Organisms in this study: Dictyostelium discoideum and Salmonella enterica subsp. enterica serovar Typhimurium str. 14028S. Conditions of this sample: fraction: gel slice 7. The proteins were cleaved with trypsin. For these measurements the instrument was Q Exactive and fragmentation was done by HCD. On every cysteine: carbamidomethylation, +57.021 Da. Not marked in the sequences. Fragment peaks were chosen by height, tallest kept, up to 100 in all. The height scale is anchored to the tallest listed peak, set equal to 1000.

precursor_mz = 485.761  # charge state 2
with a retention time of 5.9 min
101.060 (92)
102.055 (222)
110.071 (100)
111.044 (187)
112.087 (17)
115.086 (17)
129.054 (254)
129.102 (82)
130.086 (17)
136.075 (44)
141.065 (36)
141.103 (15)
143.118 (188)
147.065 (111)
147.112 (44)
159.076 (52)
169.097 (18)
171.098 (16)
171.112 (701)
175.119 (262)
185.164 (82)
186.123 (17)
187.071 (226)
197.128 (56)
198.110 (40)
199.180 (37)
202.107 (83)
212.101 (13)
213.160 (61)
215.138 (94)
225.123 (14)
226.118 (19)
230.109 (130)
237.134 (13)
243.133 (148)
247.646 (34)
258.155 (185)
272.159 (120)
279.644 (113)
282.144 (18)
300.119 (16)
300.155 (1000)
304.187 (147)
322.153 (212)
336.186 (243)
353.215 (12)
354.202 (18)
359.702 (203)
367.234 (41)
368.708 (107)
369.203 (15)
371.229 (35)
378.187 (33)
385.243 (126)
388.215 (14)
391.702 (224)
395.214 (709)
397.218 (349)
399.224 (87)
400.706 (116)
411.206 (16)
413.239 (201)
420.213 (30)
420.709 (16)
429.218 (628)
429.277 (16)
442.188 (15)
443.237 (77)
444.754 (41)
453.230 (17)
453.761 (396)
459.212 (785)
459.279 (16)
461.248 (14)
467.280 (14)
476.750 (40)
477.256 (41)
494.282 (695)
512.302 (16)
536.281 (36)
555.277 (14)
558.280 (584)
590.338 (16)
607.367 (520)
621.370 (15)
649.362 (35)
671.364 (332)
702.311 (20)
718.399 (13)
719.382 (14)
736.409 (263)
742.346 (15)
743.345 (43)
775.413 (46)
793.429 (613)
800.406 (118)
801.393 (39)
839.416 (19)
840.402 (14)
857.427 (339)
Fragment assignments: 175.119 y1 | 322.153 y2 | 459.212 y3 | 558.280 y4 | 279.644 y4²⁺ | 671.364 y5 | 336.186 y5²⁺ | 800.406 y6 | 400.706 y6²⁺ | 857.427 y7 | 429.218 y7²⁺ | 171.112 b2 | 300.155 b3 | 413.239 b4 | 512.302 b5 | 649.362 b6 | 258.155 y2-CH4SO | 395.214 y3-CH4SO | 442.188 y3-NH3 | 494.282 y4-CH4SO | 247.646 y4-CH4SO²⁺ | 607.367 y5-CH4SO | 304.187 y5-CH4SO²⁺ | 736.409 y6-CH4SO | 368.708 y6-CH4SO²⁺ | 391.702 y6-H2O²⁺ | 793.429 y7-CH4SO | 839.416 y7-H2O | 840.402 y7-NH3 | 397.218 y7-CH4SO²⁺ | 420.213 y7-H2O²⁺ | 420.709 y7-NH3²⁺ | 282.144 b3-H2O | 143.118 a2 | 272.159 a3 | 385.243 a4 | 621.370 a6 | 453.761 p-CH4SO²⁺ | 476.750 p-H2O²⁺ | 159.076 internal GE-CO | 185.164 internal LV-CO | 187.071 internal GE | 213.160 internal LV | 215.138 internal EL-CO | 225.123 internal EL-H2O | 237.134 internal VH | 243.133 internal EL | 399.224 internal GELV | 102.055 Imm-E | 110.071 Imm-H | 112.087 Imm-R-NH3 | 477.256 p-H2O²⁺ 13C
Putative IDs:
#1 LGELVHM[Oxidation]R (firm, 99%)
PTMs: oxidation on M7; Elemental formula: C41H71N13O12S; Calculated monoisotopic mass: 969.5066 Da; Intensity explained: 84%; Cleavages seen: 7 of 7; Species: Dictyostelium discoideum; Observed mass: 969.507 Da